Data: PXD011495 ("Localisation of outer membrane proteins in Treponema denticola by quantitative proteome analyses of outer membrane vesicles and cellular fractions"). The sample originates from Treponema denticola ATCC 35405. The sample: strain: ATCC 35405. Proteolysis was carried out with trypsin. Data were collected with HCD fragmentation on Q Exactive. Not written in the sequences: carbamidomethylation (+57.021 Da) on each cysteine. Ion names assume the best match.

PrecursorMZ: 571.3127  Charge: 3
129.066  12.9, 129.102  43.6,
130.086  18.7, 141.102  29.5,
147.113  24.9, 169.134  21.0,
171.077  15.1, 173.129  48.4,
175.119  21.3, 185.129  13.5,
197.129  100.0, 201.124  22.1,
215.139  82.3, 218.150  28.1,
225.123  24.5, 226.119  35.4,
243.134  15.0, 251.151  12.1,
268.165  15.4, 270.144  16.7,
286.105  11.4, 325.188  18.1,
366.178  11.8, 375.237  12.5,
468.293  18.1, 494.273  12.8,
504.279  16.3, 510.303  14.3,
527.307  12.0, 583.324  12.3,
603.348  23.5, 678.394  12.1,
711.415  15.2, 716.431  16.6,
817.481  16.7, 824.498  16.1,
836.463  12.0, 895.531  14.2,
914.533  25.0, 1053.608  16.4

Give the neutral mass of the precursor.
A neutral mass of 1710.916 Da follows from (m/z − 1.00728) × 3.

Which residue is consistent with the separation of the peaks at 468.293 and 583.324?
Observed difference: 115.031. Matching residue: aspartate (D). Residue mass: 115.027.

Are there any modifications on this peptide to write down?
No, there is none to report.

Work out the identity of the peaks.
y1 at 147.113, y2 at 218.150, y4 at 468.293, y5 at 583.324, y6 at 711.415, y7 at 824.498, y8 at 895.531, y10 at 1053.608, y10^2 at 527.307, b2 at 243.134, y1-H2O at 129.102, y1-NH3 at 130.086, y2-NH3 at 201.124, b2-H2O at 225.123, a2 at 215.139, int DHI at 366.178, int LKDH at 494.273

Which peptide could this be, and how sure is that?
1. ELESSLSAALKDHIAK, confident